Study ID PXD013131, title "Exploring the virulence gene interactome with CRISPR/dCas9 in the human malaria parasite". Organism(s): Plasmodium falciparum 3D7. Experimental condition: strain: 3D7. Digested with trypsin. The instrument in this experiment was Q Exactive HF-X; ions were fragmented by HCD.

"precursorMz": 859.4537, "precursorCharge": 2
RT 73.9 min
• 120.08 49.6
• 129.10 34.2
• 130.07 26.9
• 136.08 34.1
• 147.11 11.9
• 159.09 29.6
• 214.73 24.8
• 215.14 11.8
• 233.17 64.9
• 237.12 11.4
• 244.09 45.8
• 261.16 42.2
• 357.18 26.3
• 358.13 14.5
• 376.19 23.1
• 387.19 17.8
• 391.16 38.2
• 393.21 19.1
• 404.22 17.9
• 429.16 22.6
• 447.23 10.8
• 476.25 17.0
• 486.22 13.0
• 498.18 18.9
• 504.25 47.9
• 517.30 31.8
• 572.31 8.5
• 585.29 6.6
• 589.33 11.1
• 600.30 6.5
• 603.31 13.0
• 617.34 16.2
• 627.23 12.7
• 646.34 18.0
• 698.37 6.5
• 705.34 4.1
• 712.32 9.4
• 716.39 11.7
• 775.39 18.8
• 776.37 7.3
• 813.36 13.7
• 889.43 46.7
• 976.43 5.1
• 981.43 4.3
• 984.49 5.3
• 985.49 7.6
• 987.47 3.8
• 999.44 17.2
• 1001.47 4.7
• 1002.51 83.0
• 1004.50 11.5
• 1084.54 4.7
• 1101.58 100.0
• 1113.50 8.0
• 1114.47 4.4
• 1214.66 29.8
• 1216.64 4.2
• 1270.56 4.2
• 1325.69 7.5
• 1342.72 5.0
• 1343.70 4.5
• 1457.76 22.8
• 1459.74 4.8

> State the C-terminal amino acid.
Lysine (K)

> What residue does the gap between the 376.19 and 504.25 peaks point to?
A residue mass of 128.06, that of glutamine (Q), matches the observed gap of 128.06.

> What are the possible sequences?
IFDQIVLNEELQEK 99%

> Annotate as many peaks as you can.
1101.58 is y(9) | 1002.51 is y(8) | 233.17 is a(2) | 120.08 is immonium F | 504.25 is b(4) | 889.43 is y(7) | 244.09 is internal-DQ | 261.16 is b(2) | 391.16 is internal-FDQ | 129.10 is y(1)-H2O | 517.30 is y(4) | 1214.66 is y(10) | 357.18 is internal-DQI | 376.19 is b(3) | 1457.76 is y(12) | 775.39 is y(6) | 646.34 is y(5) | 404.22 is y(3) | 387.19 is y(3)-NH3 | 476.25 is a(4) | 486.22 is internal-LNEE | 147.11 is y(1) | 985.49 is y(8)-NH3 | 1325.69 is y(11)-NH3 | 600.30 is b(5)-NH3 | 984.49 is y(8)-H2O | 1342.72 is y(11)

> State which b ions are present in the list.
b2, b3 and b4.

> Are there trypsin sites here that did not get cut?
There are none.

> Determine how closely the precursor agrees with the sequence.
Calculated m/z 859.4540 implies an error of -0.3 ppm.